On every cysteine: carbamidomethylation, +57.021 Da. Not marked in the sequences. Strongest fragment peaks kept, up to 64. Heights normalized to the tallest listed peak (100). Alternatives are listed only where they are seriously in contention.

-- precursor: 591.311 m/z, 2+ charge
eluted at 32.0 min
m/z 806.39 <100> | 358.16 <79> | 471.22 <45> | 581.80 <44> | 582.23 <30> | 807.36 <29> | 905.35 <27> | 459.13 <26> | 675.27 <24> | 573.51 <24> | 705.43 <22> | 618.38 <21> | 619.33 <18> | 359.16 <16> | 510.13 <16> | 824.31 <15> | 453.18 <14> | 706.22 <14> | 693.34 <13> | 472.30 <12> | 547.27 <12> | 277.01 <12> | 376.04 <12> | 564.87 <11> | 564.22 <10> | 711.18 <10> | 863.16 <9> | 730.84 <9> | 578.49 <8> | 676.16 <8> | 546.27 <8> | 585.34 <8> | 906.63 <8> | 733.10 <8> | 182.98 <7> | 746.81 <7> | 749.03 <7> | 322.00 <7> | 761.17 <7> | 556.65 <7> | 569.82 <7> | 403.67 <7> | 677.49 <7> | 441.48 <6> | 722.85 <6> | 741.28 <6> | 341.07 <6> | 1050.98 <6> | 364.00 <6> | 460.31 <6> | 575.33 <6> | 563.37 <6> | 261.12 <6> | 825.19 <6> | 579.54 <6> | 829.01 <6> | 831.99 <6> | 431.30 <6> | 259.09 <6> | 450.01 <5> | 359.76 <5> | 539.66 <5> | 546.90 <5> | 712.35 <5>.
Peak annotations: [(261.12, "y_2 +NK"), (358.16, "y_3 +P"), (471.22, "y_4 +L"), (618.38, "y_5 +F"), (705.43, "y_6 +S"), (806.39, "y_7 +T"), (403.67, "y_7++"), (905.35, "y_8 +V"), (277.01, "b_2 +Q(+0.98)F"), (376.04, "b_3 +V"), (564.22, "b_5 +TS"), (711.18, "b_6 +F"), (824.31, "b_7 +L"), (341.07, "y_3-NH3"), (259.09, "b_2-H2O"), (459.13, "b_4-H2O"), (546.27, "b_5-H2O"), (547.27, "b_5-NH3"), (693.34, "b_6-H2O"), (453.18, "y_4-H2O or y_8++"), (582.23, "p-H2O++"), (472.30, "y_4 isotope"), (712.35, "b_6 isotope"), (825.19, "b_7 isotope")]
Ranked matches:
- Q(+0.98)FVTSFLPNK [strong]
Chemical formula: C56H84N12O16 | Bond coverage: 7 of 9 | Protein: PRIT domain-containing protein (A0AAU7BBB6) | Measured neutral mass: 1180.607 Da | Stretches of unproven order: Q1-F2, N9-K10

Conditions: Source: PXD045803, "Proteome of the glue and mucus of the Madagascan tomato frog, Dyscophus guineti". Sample source (organism): Dyscophus guineti. Conditions of this sample: time: adult. For digestion, trypsin was used. The experiment used Q Exactive as its mass spectrometer. Fragments were measured at unit resolution, so match them within 0.5 m/z.